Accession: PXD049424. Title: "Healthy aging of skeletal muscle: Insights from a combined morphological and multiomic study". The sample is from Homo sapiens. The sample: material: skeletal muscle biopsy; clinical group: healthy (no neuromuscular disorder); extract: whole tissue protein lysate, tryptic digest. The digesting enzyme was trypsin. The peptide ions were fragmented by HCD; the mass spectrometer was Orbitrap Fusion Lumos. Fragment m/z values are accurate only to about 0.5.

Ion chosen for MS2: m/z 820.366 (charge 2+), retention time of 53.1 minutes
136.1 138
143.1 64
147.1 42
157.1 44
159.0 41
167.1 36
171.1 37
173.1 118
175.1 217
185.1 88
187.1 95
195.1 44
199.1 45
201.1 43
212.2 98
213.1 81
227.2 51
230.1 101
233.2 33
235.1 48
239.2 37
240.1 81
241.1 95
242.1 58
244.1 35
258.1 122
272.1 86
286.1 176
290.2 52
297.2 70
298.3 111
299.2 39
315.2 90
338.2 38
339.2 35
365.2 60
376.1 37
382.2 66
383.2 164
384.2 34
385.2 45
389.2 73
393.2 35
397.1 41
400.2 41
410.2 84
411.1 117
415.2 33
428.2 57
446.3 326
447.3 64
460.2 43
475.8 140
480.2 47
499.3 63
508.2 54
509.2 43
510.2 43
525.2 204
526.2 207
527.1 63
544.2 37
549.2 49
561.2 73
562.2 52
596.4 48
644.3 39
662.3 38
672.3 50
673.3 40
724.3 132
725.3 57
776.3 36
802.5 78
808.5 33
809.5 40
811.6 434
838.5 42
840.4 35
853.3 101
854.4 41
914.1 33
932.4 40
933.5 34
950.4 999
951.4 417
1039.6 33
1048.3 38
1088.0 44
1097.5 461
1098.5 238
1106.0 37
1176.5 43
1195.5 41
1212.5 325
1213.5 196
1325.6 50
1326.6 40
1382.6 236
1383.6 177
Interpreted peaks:
y1 +R	175.1
y2 +D	290.2
y3 +V	389.2
y4 +G	446.3
y5 +D	561.2
y6 +Y	724.3
y7 +E	853.3
y8 +P	950.4
y8++	475.8
y9 +F	1097.5
y9++	549.2
y10 +D	1212.5
y11 +L	1325.6
y12 +G	1382.6
b2 +QE	258.1
b3 +G	315.2
y1-H2O	157.1
y2-H2O	272.1
y5-NH3	544.2
y8-H2O	932.4
y10-NH3	1195.5
b2-H2O	240.1
b2-NH3	241.1
b3-H2O	297.2
b4-H2O	410.2
b4-NH3	411.1
b5-H2O	525.2
b5-NH3	526.2
b6-H2O	672.3
b10-H2O	1176.5
a2	230.1
a4	400.2
a6	662.3
precursor-H2O++	811.6
imm Y	136.1
y4 13C	447.3
b5-NH3 13C	527.1
y6 13C	725.3
y7 13C	854.4
y8 13C	951.4
y9 13C	1098.5
y10 13C	1213.5
y11 13C	1326.6
y12 13C	1383.6
Candidate sequences: {"QEGLDFPEYDGVDR": 0.99}
Modified residues: none; Calculated mass: 1638.7162 Da; Source protein: Calsequestrin-1 (CASQ1, P31415); Location: 35-48; Species: Homo sapiens; Termini: one end was not made by the enzyme